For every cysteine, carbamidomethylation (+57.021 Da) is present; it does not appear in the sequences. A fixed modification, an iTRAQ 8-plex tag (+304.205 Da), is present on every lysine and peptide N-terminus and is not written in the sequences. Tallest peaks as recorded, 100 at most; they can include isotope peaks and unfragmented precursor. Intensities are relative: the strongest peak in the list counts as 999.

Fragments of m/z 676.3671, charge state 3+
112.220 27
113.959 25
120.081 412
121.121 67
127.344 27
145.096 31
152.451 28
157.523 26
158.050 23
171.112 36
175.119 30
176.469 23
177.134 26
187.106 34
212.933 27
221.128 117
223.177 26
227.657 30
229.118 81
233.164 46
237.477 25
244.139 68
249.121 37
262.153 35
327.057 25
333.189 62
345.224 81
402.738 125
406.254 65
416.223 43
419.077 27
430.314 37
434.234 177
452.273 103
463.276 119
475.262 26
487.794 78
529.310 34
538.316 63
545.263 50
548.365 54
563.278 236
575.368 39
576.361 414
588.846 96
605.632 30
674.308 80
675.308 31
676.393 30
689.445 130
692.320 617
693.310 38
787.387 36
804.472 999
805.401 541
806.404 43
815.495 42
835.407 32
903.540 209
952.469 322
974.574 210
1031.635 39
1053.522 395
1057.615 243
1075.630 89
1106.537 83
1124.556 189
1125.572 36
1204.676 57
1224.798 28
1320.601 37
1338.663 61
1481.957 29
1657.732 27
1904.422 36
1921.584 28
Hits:
#1 TGLIDVATFIEETASR (prob. 99%)
Modified residues: only the fixed ones
Calculated monoisotopic mass: 2026.0889 Da
Mass error: -4.7 ppm
Cleavages seen: 15 of 15
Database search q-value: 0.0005
Species: Phaeodactylum tricornutum
Neutral mass: 2026.079 Da
Order taken from the database: none
Assignments:
- 175.119: y1
- 262.153: y2
- 333.189: y3
- 434.234: y4
- 563.278: y5
- 692.320: y6
- 805.401: y7
- 952.469: y8
- 1053.522: y9
- 1124.556: y10
- 1338.663: y12
- 406.254: b1
- 463.276: b2
- 576.361: b3
- 689.445: b4
- 804.472: b5
- 903.540: b6
- 974.574: b7
- 1075.630: b8
- 244.139: y2-18
- 416.223: y4-18
- 545.263: y5-18
- 674.308: y6-18
- 787.387: y7-18
- 1106.537: y10-18
- 1057.615: b8-18
- 1204.676: b9-18
- 548.365: a3
- 171.112: internal GL
- 221.128: internal TF-28
- 229.118: internal ID
- 249.121: internal TF
- 121.121: reporter
- 675.308: y6-18+i
- 806.404: y7+i

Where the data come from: Sample origin: Phaeodactylum tricornutum. Sample details: material: cells. Proteolysis: trypsin. Instrument used: LTQ Orbitrap Velos.